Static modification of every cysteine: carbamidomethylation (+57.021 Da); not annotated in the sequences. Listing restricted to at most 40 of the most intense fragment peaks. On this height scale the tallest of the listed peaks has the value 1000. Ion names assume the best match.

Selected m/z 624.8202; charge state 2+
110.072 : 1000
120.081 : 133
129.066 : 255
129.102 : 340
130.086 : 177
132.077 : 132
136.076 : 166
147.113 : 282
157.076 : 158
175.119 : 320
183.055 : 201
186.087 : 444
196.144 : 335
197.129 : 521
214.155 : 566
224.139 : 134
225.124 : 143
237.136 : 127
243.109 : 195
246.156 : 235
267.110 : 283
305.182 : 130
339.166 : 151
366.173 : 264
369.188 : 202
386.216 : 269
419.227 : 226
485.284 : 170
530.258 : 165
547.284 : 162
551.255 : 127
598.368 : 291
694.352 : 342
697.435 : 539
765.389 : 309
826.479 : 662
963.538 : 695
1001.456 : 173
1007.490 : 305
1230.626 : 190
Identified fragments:
- 147.11: y1 +K
- 305.18: y3 +GT
- 419.23: y4 +N
- 547.28: y5 +Q
- 694.35: y6 +F
- 765.39: y7 +A
- 1007.49: y9 +NQ
- 129.10: y1-18
- 130.09: y1-17
- 530.26: y5-17
- 224.14: b2-18
- 225.12: b2-17
- 339.17: b3-17
- 214.16: a2
- 120.08: imm(F)
Best hit: QINQAFQNGTK [firm]
Matched intensity: 31%

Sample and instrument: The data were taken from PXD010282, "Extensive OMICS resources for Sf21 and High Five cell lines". Species in the dataset: Spodoptera frugiperda and Trichoplusia ni. Sample details: strain: Sf21; material: cells; extract: tryptic peptides, high pH reversed-phase prefractionated; method: MaxQuant Andromeda peak list, HCD FTMS. The proteins were cleaved with trypsin. Note that fragments of known charge are reported as if singly charged.